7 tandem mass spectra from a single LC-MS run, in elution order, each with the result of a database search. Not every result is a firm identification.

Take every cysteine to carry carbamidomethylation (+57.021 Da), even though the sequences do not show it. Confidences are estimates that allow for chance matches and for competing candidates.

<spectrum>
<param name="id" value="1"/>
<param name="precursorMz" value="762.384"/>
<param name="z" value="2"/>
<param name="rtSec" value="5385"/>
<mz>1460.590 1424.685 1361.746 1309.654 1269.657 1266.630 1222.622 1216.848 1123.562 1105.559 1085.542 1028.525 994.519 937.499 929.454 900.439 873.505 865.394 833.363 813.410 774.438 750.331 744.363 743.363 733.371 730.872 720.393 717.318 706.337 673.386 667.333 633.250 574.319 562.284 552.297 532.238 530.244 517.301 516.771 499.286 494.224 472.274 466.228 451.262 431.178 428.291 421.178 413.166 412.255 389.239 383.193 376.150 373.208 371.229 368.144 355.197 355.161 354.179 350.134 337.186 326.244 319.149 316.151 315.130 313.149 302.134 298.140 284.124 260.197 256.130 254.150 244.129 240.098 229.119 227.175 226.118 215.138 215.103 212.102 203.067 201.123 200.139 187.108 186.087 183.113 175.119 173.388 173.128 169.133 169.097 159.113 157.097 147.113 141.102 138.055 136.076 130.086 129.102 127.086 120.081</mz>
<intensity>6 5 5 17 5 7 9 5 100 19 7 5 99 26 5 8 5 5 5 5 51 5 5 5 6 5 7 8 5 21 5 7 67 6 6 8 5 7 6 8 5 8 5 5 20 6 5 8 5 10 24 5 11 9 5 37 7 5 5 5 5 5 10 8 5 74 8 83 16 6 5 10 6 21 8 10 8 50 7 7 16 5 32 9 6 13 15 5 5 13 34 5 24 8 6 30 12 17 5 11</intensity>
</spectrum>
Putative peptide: VDSVEGYTVGQEIK
Confidence: 0.99
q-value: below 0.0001
Observed mass: 1522.753 Da
Order not fixed by the main ion series: none
Peak annotations: y_1 at 147.113, y_2 at 260.197, y_3 at 389.239, y_4 at 517.301, y_5 at 574.319, y_6 at 673.386, y_7 at 774.438, y_8 at 937.499, y_9 at 994.519, y_10 at 1123.562, y_10++ at 562.284, y_11 at 1222.622, y_12 at 1309.654, y_13 at 1424.685, b_2 at 215.103, b_3 at 302.134, b_5 at 530.244, b_7 at 750.331, y_1-H2O at 129.102, y_1-NH3 at 130.086, y_3-H2O at 371.229, y_4-H2O at 499.286, y_10-H2O at 1105.559, b_3-H2O at 284.124, b_4-H2O at 383.193, b_8-H2O at 833.363, a_2 at 187.108, int. VG at 157.097, int. TV-CO at 173.128, int. TV-H2O at 183.113, int. GQ at 186.087, int. TV at 201.123, int. DS at 203.067, int. VE at 229.119, int. SVE-H2O at 298.140, int. GQE at 315.130, int. SVE at 316.151, int. EGY at 350.134, int. DSVE at 431.178, imm Y at 136.076

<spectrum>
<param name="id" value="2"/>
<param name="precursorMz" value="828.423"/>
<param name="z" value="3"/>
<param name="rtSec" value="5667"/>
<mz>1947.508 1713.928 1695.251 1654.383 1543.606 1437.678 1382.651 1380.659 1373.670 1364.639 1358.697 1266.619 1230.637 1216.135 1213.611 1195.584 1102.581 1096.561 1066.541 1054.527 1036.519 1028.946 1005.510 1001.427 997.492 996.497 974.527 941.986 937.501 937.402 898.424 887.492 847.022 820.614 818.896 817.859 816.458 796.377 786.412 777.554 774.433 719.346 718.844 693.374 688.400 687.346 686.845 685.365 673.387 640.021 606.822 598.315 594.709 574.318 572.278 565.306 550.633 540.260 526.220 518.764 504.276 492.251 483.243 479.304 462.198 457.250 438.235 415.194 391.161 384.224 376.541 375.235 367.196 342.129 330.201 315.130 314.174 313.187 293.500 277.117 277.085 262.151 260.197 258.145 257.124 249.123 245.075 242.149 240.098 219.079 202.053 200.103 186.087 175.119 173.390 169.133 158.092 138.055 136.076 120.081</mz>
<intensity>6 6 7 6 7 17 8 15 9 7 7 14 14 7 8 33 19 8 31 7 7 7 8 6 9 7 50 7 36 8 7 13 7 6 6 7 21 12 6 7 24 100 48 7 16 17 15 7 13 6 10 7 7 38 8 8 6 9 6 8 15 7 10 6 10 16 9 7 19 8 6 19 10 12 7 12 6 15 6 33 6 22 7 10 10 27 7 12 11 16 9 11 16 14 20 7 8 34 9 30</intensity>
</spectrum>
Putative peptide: QLAAAQQQGSAAQQQSAQIAELSR
Confidence: 0.99
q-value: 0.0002
Observed mass: 2482.247 Da
Order not fixed by the main ion series: Q1-L2, A5-A11, I19-A20
Peak annotations: y_1 at 175.119, y_2 at 262.151, y_3 at 375.235, y_4 at 504.276, y_6 at 688.400, y_7 at 816.458, y_8 at 887.492, y_9 at 974.527, y_10 at 1102.581, y_11 at 1230.637, y_12 at 1358.697, b_2 at 242.149, b_3 at 313.187, b_4 at 384.224, b_11 at 1054.527, y_1-NH3 at 158.092, y_11-NH3 at 1213.611, y_11-H2O++ at 606.822, b_4-NH3 at 367.196, b_5-NH3 at 438.235, b_6-H2O at 565.306, b_7-H2O at 693.374, b_11-H2O at 1036.519, int. QQSA at 415.194
Likely also present: FENAEEYTVGQEIK (2+), giving y_2 at 260.197, b_2 at 277.117, b_3 at 391.161, b_4 at 462.198, y_5 at 574.318, y_6 at 673.387, y_7 at 774.433, y_8 at 937.501, y_9 at 1066.541, y_10 at 1195.584, y_11 at 1266.619, y_12 at 1380.659

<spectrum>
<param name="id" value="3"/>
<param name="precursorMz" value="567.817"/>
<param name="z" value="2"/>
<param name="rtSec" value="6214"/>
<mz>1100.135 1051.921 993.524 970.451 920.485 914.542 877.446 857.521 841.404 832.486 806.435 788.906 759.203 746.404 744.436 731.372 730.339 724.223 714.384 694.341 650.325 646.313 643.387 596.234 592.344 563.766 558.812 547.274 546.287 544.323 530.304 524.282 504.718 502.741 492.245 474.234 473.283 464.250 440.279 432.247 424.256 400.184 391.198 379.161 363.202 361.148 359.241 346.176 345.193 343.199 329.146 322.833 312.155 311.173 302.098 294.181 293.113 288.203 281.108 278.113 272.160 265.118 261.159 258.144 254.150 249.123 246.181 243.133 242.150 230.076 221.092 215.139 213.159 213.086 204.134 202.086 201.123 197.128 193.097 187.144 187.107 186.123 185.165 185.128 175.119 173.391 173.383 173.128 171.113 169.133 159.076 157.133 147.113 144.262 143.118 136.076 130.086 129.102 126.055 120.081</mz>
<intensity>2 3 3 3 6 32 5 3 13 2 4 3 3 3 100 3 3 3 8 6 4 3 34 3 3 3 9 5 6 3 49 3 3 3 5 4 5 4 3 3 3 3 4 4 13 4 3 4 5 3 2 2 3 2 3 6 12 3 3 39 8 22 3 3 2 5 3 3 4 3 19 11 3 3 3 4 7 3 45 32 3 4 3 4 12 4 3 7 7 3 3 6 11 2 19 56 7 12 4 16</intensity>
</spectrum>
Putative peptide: GYGITIGNALR
Confidence: 0.70
Other candidates: GYGITLGNALR 0.25
Observed mass: 1133.619 Da
Peak annotations, assuming the first: y_1 at 175.119, y_2 at 288.203, y_3 at 359.241, y_4 at 473.283, y_5 at 530.304, y_6 at 643.387, y_7 at 744.436, y_8 at 857.521, y_9 at 914.542, b_2 at 221.092, b_3 at 278.113, b_4 at 391.198, b_5 at 492.245, b_5-H2O at 474.234, a_2 at 193.097, a_4 at 363.202, a_5 at 464.250, prec-H2O++ at 558.812, int. GI-CO at 143.118, int. AL-CO at 157.133, int. GI at 171.113, int. AL at 185.128, int. IT-CO at 187.144, int. IT-H2O at 197.128, int. IT at 215.139, int. GIT-H2O at 254.150, int. GIT at 272.160, imm Y at 136.076

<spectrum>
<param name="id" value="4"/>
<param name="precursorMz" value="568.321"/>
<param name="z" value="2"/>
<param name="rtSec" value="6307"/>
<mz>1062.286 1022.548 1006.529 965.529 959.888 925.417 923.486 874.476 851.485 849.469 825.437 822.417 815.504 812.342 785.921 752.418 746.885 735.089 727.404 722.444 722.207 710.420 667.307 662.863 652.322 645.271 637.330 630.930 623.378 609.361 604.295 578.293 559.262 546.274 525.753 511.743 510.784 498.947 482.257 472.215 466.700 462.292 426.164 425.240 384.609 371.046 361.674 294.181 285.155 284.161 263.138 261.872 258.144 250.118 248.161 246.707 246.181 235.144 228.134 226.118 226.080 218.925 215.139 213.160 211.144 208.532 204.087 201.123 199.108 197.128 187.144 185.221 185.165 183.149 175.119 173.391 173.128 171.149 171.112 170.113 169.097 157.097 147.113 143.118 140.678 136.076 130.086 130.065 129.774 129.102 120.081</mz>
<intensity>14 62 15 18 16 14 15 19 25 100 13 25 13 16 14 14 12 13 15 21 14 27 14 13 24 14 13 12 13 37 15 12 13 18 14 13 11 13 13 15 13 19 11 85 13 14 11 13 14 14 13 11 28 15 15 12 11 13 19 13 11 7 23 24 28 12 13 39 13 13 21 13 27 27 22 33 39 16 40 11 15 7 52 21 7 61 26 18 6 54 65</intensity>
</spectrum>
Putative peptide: IGNELFTITK
Confidence: 0.99
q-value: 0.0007
Observed mass: 1134.627 Da
Order not fixed by the main ion series: T7-I8
Peak annotations: y_1 at 147.113, y_2 at 248.161, y_4 at 462.292, y_5 at 609.361, y_6 at 722.444, y_7 at 851.485, y_8 at 965.529, y_9 at 1022.548, b_2 at 171.112, b_3 at 285.155, y_1-H2O at 129.102, y_1-NH3 at 130.086, a_2 at 143.118, imm F at 120.081

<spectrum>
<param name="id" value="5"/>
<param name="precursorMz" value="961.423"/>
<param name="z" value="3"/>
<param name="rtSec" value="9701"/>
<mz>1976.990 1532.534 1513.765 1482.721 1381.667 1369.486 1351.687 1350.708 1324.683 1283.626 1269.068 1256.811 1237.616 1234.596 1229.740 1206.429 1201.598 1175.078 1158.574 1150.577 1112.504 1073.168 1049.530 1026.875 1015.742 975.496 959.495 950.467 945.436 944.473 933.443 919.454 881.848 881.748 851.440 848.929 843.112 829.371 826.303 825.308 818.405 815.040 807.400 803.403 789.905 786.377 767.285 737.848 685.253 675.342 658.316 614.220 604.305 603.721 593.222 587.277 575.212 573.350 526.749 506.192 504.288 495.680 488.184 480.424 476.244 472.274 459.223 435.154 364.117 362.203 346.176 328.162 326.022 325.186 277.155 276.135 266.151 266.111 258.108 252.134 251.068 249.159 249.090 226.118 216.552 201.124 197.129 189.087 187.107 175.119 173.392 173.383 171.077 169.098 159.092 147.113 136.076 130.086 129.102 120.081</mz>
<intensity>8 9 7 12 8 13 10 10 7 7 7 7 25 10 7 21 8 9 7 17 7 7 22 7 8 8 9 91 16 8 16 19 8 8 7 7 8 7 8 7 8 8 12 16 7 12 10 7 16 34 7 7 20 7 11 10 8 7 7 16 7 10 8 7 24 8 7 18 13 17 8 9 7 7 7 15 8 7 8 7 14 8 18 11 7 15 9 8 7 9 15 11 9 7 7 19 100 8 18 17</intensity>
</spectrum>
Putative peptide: M(ox)TDAASSYM(ox)TDYYLSTVFQAQNSQK
Confidence: 0.99
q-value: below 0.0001
Observed mass: 2881.247 Da
Order not fixed by the main ion series: M1-T2, S7-D11, S23-Q24
Peak annotations: y_1 at 147.113, y_3 at 362.203, y_4 at 476.244, y_5 at 604.305, y_6 at 675.342, y_7 at 803.403, y_8 at 950.467, y_9 at 1049.530, y_10 at 1150.577, y_11 at 1237.616, y_12 at 1350.708, y_13 at 1513.765, b_2 at 249.090, b_3 at 364.117, b_4 at 435.154, b_5 at 506.192, b_6 at 593.222, b_11 at 1206.429, b_12 at 1369.486, y_1-H2O at 129.102, y_1-NH3 at 130.086, y_4-NH3 at 459.223, y_5-NH3 at 587.277, y_6-NH3 at 658.316, y_7-NH3 at 786.377, y_8-NH3 at 933.443, b_5-H2O at 488.184, b_6-H2O at 575.212, b_8-H2O at 825.308, int. ST-H2O at 171.077, int. ST at 189.087, int. LS at 201.124, int. YL-CO at 249.159, int. DAA at 258.108, int. FQ at 276.135, int. YL at 277.155, int. QAQ at 328.162, imm F at 120.081, imm Y at 136.076

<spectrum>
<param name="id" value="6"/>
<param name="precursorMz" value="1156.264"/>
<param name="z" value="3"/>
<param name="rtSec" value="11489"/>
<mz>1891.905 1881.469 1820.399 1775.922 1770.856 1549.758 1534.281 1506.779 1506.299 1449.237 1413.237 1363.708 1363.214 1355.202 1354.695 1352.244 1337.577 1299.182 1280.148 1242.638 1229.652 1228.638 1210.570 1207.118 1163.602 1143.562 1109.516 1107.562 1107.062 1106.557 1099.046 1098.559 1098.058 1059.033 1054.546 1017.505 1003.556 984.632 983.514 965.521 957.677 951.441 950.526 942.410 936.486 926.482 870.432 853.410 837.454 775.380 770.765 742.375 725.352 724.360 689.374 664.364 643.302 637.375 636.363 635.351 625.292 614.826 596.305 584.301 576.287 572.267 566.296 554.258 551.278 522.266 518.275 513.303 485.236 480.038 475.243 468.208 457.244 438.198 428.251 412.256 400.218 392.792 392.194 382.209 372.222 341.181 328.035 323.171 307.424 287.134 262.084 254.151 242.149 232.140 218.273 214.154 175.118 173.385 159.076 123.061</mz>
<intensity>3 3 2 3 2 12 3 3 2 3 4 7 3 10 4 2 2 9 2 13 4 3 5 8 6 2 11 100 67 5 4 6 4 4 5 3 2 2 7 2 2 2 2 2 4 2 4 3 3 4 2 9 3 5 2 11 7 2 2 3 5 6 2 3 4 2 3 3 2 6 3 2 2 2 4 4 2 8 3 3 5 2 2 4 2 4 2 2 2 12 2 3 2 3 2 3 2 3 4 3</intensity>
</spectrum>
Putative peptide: SAQLGDAVQLASLPPAGDILPNKTPCYITGWGR
Confidence: 0.99
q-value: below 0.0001
Observed mass: 3465.770 Da
Order not fixed by the main ion series: S1-A2, P14-D18, P21-K23, P25-Y27, G30-W31
Peak annotations: y_1 at 175.118, y_2 at 232.140, y_4 at 475.243, y_5 at 576.287, y_6 at 689.374, y_9 at 1109.516, y_10 at 1210.570, y_13 at 1549.758, y_13++ at 775.380, y_15 at 1775.922, y_20++ at 1107.062, y_21++ at 1163.602, y_22++ at 1207.118, y_23++ at 1242.638, y_24++ at 1299.182, y_25++ at 1363.214, y_29++ at 1534.281, b_2 at 159.076, b_3 at 287.134, b_4 at 400.218, b_5 at 457.244, b_6 at 572.267, b_7 at 643.302, b_8 at 742.375, b_9 at 870.432, b_10 at 983.514, b_11 at 1054.546, y_20-H2O++ at 1098.058, y_20-NH3++ at 1098.559, y_25-NH3++ at 1354.695, b_4-H2O at 382.209, b_6-H2O at 554.258, b_7-H2O at 625.292, b_8-H2O at 724.360, b_8-NH3 at 725.352, b_9-NH3 at 853.410, a_4 at 372.222, int. QL-CO at 214.154, int. QL at 242.149, int. PPAG at 323.171, int. AVQL at 412.256, int. PPAGD at 438.198, int. PPAGDI at 551.278, y_20++ iso1 at 1107.562, y_25-NH3++ iso1 at 1355.202, y_25++ iso1 at 1363.708

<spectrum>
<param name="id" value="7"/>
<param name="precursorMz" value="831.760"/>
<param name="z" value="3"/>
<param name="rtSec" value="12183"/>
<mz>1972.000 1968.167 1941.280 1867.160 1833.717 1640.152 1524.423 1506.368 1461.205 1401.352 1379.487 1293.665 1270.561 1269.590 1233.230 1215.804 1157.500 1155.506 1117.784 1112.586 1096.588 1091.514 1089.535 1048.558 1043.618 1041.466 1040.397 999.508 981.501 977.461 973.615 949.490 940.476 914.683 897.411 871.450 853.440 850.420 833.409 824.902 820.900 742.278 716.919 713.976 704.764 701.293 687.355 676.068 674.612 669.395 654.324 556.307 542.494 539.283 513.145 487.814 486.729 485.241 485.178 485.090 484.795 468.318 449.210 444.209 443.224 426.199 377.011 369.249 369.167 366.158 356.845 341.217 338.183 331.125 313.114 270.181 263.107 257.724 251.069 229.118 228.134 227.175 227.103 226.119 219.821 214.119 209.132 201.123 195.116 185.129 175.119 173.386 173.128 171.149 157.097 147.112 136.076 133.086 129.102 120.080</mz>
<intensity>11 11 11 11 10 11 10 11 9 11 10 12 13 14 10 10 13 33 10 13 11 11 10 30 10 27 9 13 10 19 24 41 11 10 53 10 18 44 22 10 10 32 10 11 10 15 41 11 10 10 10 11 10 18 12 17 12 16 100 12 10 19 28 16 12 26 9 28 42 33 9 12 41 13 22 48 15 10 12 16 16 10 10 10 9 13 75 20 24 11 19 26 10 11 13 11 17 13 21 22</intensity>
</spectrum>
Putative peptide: ENSLITNVQILLNGSPVTM(ox)DYR
Confidence: 0.99
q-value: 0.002
Observed mass: 2492.258 Da
Order not fixed by the main ion series: E1-S3, I5-V8, G14-S15, P16-V17, T18-D20
Peak annotations: y_1 at 175.119, y_2 at 338.183, y_5 at 701.293, y_7 at 897.411, y_7++ at 449.210, y_9 at 1041.466, y_10 at 1155.506, b_3 at 331.125, b_4 at 444.209, b_8 at 871.450, b_9 at 999.508, b_10 at 1112.586, y_7-CH4SO at 833.409, y_10-CH4SO at 1091.514, b_3-H2O at 313.114, b_4-H2O at 426.199, b_5-H2O at 539.283, b_8-H2O at 853.440, b_9-H2O at 981.501, int. VQI at 341.217, int. TNVQ at 443.224, int. QILL at 468.318, imm Y at 136.076

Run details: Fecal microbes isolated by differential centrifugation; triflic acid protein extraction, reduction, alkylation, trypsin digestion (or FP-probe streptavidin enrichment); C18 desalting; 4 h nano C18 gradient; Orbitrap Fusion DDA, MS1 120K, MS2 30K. Recorded for this sample: organism: human gut microbiota; material: fecal microbes (stool). The enzyme used for digestion was trypsin. Instrument: Orbitrap Fusion; fragmentation: HCD.